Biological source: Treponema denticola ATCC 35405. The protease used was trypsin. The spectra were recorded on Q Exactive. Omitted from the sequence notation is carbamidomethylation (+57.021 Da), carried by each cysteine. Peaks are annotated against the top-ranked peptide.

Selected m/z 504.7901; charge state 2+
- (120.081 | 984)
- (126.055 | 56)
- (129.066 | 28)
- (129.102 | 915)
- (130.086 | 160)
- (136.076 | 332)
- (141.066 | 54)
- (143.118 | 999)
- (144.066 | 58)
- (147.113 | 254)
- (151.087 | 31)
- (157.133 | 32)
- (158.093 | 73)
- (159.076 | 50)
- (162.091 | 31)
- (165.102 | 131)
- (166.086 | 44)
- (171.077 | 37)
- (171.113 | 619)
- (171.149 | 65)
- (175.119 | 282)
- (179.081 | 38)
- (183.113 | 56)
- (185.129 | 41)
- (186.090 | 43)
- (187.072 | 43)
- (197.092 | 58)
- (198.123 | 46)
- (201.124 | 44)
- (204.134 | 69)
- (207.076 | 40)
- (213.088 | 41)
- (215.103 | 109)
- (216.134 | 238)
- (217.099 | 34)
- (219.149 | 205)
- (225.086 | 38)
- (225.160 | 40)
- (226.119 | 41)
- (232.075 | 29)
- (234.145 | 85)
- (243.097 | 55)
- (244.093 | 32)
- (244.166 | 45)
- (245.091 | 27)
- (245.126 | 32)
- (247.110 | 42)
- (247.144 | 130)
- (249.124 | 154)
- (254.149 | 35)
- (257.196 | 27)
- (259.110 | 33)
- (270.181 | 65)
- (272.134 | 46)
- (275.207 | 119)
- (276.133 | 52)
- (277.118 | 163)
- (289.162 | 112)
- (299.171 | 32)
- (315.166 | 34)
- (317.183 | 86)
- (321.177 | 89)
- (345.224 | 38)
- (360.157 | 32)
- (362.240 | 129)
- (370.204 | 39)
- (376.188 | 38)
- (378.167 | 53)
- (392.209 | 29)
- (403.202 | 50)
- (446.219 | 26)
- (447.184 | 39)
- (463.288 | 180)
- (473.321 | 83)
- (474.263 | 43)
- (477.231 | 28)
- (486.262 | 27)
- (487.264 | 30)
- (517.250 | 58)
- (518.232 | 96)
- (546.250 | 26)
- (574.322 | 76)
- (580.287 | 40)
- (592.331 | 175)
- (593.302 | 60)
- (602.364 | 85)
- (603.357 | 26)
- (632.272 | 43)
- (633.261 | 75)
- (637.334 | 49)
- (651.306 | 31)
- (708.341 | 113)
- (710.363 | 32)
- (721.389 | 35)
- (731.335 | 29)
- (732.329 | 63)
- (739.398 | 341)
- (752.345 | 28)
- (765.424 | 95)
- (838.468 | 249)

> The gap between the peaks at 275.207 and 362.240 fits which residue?
They sit 87.033 apart, and that matches serine (S) (residue mass 87.032).

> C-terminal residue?
K, that is, lysine.

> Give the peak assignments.
147.113 (y1); 275.207 (y2); 362.240 (y3); 463.288 (y4); 592.331 (y5); 739.398 (y6); 370.204 (y6^2+); 838.468 (y7); 171.113 (b2); 270.181 (b3); 129.102 (y1-18); 130.086 (y1-17); 257.196 (y2-18); 574.322 (y5-18); 721.389 (y6-18); 143.118 (a2); 198.123 (int. SK-18); 216.134 (int. SK); 219.149 (int. VF-28); 247.144 (int. VF); 249.124 (int. FE-28); 259.110 (int. FE-18); 277.118 (int. FE); 299.171 (int. TSK-18); 317.183 (int. TSK); 360.157 (int. FET-18); 376.188 (int. VFE); 378.167 (int. FET); 120.081 (imm(F))

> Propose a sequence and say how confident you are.
AVVFETSKK (confidence 99%)

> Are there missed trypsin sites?
1, namely after K8.

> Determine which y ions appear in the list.
y1, y2, y3, y4, y5, y6 and y7.